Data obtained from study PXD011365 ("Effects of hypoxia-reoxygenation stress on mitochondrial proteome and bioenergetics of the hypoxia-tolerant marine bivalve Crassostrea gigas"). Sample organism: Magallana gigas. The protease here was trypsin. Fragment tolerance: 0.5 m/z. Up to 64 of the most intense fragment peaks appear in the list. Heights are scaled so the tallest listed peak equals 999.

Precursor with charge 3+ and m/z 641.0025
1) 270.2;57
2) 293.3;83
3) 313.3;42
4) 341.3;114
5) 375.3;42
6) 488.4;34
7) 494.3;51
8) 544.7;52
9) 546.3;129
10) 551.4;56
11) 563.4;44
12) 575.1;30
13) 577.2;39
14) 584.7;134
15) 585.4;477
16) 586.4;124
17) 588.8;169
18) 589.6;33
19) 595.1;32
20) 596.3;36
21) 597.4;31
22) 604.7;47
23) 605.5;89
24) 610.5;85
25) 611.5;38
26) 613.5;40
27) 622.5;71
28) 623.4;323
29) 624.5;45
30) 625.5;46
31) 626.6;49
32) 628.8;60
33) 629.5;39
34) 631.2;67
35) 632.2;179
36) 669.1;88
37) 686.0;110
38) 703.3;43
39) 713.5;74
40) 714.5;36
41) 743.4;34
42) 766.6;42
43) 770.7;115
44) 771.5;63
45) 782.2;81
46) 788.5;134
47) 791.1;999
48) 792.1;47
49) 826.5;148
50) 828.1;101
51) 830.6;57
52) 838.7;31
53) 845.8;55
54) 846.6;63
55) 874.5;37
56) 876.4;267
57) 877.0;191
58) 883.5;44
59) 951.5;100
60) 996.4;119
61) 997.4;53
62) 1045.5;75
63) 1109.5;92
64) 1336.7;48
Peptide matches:
- GVLAPLTM(ox)DMYQPILSR, 65%
- GVLAPLTMDM(ox)YQPILSR, 35%
The fragments leave the site open.
Organism: Magallana gigas; Measured neutral mass: 1919.986 Da
Assignments (best match): 375.3 -> y3, 488.4 -> y4, 585.4 -> y5, 293.3 -> y5 2+, 713.5 -> y6, 876.4 -> y7, 686.0 -> y11 2+, 791.1 -> y13 2+, 826.5 -> y14 2+, 270.2 -> b3, 341.3 -> b4, 551.4 -> b6, 1045.5 -> b10, 604.7 -> b11 2+, 1336.7 -> b12, 669.1 -> b12 2+, 830.6 -> b15 2+, 782.2 -> y13-H2O 2+, 586.4 -> y5 isotope, 714.5 -> y6 isotope